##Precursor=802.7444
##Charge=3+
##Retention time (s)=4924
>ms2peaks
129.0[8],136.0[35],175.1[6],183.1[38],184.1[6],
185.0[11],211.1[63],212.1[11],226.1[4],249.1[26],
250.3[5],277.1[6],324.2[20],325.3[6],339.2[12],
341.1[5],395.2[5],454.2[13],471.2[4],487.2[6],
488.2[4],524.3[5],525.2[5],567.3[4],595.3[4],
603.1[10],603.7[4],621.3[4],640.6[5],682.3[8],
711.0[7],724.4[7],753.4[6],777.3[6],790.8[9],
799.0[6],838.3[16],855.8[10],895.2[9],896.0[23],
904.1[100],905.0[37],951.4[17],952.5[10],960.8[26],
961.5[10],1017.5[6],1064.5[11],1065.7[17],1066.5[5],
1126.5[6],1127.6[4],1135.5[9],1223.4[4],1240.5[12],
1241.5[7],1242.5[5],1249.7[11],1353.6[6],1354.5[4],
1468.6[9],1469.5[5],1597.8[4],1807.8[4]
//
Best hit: YLPLLPLQDLNEDEASYKER
How sure: 0.99
Mods: none | Error: -0.0 ppm | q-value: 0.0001 | Residues whose order the peaks leave open: Y1-L2, E12-E14, Y17-E19
Ion assignments:
| m/z | ion |
|---|---|
| 136.0 | immonium Y |
| 175.1 | y1 |
| 249.1 | a2 |
| 277.1 | b2 |
| 487.2 | b4 |
| 595.3 | y4 |
| 603.1 | y15^3 |
| 682.3 | y5 |
| 711.0 | y18^3 |
| 753.4 | y6 |
| 799.0 | y13^2 |
| 855.8 | y14^2 |
| 895.2 | y15-H2O^2 |
| 904.1 | y15^2 |
| 951.4 | y16-H2O^2 |
| 960.8 | y16^2 |
| 1017.5 | y17^2 |
| 1065.7 | y18^2 |
| 1126.5 | y9 |
| 1127.6 | y9 iso1 |
| 1223.4 | y10-NH3 |
| 1240.5 | y10 |
| 1241.5 | y10 iso1 |
| 1353.6 | y11 |
| 1354.5 | y11 iso1 |
| 1468.6 | y12 |
| 1469.5 | y12 iso1 |

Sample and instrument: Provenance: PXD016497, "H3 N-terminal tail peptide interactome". The sample was taken from Xenopus laevis. Sample conditions: material: egg extract; extract: biotinylated H3.3 N-terminal tail peptide pull-down, streptavidin beads. The protease used was trypsin. Instrument = Orbitrap Fusion; fragmentation = HCD. Fragments were measured at unit resolution, so match them within 0.5 m/z.